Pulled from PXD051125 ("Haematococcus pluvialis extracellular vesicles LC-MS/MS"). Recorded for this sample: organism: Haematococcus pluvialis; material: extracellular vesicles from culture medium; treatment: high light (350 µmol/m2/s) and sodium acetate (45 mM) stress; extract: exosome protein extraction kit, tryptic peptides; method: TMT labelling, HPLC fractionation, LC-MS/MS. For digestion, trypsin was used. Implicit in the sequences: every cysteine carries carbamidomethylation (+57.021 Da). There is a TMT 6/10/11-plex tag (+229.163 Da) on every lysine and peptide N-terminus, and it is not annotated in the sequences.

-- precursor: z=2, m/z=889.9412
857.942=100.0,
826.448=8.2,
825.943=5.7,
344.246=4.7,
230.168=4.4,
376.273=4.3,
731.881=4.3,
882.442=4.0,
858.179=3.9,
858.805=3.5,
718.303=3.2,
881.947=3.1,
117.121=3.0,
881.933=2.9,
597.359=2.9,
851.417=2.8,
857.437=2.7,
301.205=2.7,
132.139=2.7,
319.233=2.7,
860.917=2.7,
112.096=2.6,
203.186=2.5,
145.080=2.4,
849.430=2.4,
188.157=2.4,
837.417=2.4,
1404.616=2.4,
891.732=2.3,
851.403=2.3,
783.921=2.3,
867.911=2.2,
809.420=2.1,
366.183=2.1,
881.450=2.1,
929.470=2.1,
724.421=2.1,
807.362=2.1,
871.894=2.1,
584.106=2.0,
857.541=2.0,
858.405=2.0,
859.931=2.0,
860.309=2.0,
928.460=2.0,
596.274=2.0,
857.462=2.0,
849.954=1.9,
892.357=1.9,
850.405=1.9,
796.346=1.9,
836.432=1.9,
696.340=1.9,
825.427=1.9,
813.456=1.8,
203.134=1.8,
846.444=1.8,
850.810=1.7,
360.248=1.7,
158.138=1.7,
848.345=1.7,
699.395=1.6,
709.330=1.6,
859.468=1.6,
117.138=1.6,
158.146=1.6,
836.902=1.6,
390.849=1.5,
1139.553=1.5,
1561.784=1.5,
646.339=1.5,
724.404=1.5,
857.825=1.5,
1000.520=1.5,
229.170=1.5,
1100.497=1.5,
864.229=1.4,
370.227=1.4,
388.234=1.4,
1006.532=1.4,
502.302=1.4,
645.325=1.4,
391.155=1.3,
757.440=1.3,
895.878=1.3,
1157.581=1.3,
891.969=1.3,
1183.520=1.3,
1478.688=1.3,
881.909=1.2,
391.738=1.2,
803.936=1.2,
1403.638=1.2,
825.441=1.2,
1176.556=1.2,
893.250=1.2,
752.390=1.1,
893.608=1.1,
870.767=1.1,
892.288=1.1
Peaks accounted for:
mz,ion
376.273,y1
724.421,y4
928.460,y6
1157.581,y9
696.340,y11^2+
1478.688,y12
301.205,b1
388.234,b2
709.330,b5
851.417,b7
1183.520,b10
1403.638,b12
1139.553,y9-H2O
370.227,b2-H2O
360.248,a2
857.942,parent-CH4SO^2+
230.168,whole tag
929.470,y6 13C
Proposed sequence: ASSM(ox)SAAGM(ox)QGYK (90%)
Precursor error: -3.7 ppm | Bonds covered: 8 of 12 | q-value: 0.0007